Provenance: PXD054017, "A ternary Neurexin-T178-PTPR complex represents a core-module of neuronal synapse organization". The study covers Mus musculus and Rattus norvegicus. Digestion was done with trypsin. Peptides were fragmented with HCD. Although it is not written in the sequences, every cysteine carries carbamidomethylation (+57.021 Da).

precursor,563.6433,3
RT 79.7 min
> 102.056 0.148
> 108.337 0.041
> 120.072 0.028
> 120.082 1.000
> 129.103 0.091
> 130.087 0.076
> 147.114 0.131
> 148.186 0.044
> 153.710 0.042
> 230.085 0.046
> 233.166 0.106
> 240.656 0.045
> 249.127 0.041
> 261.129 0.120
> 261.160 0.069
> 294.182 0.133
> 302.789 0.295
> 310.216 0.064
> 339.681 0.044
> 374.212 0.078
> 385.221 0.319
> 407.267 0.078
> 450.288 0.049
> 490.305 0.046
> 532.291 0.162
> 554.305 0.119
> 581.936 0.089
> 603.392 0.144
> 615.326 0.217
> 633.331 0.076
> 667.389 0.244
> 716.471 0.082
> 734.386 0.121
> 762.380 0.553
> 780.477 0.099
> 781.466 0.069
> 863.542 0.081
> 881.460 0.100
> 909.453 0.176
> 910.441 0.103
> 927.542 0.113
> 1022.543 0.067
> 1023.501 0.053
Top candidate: RLDFTEFLLM(+15.99)IFK (85%); else RLDFTEFILM(+15.99)IFK (10%)
These differ only by I and L, which have the same mass.
PTMs: oxidation on M10
Theoretical neutral mass: 1687.9008 Da
Mass error: +4.3 ppm
Share of listed intensity explained: 81%
Cleavages seen: 9 of 12
Fragment assignments for the leading candidate: 102.056 E immonium, 120.082 F immonium, 129.103 y1-H2O, 130.087 y1-NH3, 147.114 y1, 233.166 FL-CO internal, 249.127 FT internal, 261.129 LM(+15.99) internal, 261.160 FL internal, 294.182 y2, 374.212 LLM(+15.99) internal, 385.221 b3, 407.267 y3, 490.305 y4-CH4SO, 532.291 b4, 554.305 y4, 603.392 y5-CH4SO, 615.326 b5-H2O, 667.389 y5, 716.471 y6-CH4SO, 734.386 a6, 762.380 b6, 780.477 y6, 863.542 y7-CH4SO, 881.460 a7, 909.453 b7, 927.542 y7, 1022.543 b8